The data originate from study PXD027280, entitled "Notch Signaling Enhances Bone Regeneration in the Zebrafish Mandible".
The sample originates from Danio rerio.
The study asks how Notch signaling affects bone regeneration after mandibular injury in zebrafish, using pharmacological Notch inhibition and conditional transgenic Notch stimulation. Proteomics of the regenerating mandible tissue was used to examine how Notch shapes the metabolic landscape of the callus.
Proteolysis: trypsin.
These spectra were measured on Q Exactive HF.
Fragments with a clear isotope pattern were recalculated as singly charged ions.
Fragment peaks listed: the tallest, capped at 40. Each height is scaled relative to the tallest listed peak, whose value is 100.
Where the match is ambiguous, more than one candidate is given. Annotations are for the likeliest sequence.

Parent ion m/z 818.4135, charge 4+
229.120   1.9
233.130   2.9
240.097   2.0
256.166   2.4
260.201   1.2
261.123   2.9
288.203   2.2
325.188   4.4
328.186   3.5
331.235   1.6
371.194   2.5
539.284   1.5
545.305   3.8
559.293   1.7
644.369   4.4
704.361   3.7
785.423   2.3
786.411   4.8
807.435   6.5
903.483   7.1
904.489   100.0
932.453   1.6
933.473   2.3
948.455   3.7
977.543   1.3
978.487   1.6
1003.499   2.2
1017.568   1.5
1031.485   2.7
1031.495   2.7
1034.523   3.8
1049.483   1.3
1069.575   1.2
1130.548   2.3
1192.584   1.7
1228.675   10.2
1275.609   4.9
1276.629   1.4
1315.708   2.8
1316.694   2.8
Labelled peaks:
288.203: y2 +LR
545.305: y4 +QE
644.369: y5 +V
807.435: y6 +Y
904.489: y7 +P
1017.568: y8 +I
1228.675: y10 +PN
1315.708: y11 +S
328.186: b3 +DVL
704.361: b6 +TQF
1003.499: b9 +VEA
1275.609: b12 +SNA
539.284: b5-H2O
785.423: b7-H2O
786.411: b7-NH3
229.120: internal-VE
233.130: internal-PY-CO
261.123: internal-PY
325.188: internal-PNI
371.194: internal-LEQ
What it could be:
  DVLTQFVEASNAYLEQFSPNIPYVQELR | highly likely, 90%
PTMs: none
Elemental formula: C149H224N36O47
Calculated monoisotopic mass: 3269.6245 Da
Explained intensity: 78%
Bonds covered: 12 of 27
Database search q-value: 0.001
Protein: Apolipoprotein Bb, tandem duplicate 1 isoform X1 (apobb.1, A0A8M2B7H0)
Taxon: Danio rerio
Precursor neutral mass: 3269.625 Da